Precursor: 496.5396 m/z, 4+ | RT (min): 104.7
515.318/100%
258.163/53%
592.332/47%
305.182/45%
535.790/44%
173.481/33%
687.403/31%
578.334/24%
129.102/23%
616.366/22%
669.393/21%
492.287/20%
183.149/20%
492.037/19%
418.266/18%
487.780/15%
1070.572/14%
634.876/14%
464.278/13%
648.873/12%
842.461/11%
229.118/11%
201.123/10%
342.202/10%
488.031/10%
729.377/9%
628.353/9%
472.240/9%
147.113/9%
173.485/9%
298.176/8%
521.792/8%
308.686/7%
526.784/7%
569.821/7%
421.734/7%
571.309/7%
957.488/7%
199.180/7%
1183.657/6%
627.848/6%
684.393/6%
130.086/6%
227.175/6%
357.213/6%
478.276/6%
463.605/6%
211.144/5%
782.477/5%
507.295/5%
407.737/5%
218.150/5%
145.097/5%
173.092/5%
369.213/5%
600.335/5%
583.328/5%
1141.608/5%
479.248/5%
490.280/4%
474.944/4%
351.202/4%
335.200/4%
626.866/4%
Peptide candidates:
1) KVEDKEILDLLATPISAK	99%
Elemental formula: C89H155N21O29
Error: -0.3 ppm
Explained intensity: 75%
Backbone bonds with an ion: 15 of 17
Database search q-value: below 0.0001
From protein: Peptidase M24 domain-containing protein (CHLRE_13g604650v5, A8JAW4)
Location: 352-369
Neutral mass: 1982.129 Da
Order taken from the database: K1-E3
Peak annotations:
515.318/100% y5
258.163/53% y5++
592.332/47% b10++
305.182/45% y3
535.790/44% b9++
173.481/33% ?
687.403/31% y7
578.334/24% ?
129.102/23% y1-H2O
616.366/22% y6
669.393/21% y7-H2O
492.287/20% prec-NH3++++
183.149/20% ?
492.037/19% prec-H2O++++
418.266/18% y4
487.780/15% ?
1070.572/14% b9
634.876/14% ?
464.278/13% ?
648.873/12% b11++
842.461/11% b7
229.118/11% int VE
201.123/10% y2-NH3
342.202/10% int ILD
488.031/10% ?
729.377/9% b6
628.353/9% ?
472.240/9% b4
147.113/9% y1
173.485/9% ?
298.176/8% int PIS
521.792/8% ?
308.686/7% y6++
526.784/7% b9-H2O++
569.821/7% ?
421.734/7% b7++
571.309/7% ?
957.488/7% ?
199.180/7% int IL-CO
1183.657/6% b10
627.848/6% ?
684.393/6% b12++
130.086/6% y1-NH3
227.175/6% int IL
357.213/6% b3
478.276/6% b8++
463.605/6% ?
211.144/5% b2-NH3
782.477/5% y8-H2O
507.295/5% ?
407.737/5% ?
218.150/5% y2
145.097/5% int AT-CO
173.092/5% int AT
369.213/5% int PISA
600.335/5% b5
583.328/5% b10-H2O++
1141.608/5% ?
479.248/5% ?
490.280/4% b13+++
474.944/4% ?
351.202/4% ?
335.200/4% y7-H2O++
626.866/4% ?

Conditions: The sample derives from Chlamydomonas reinhardtii. Digestion: trypsin. Spectra from Orbitrap Fusion, fragmentation method HCD.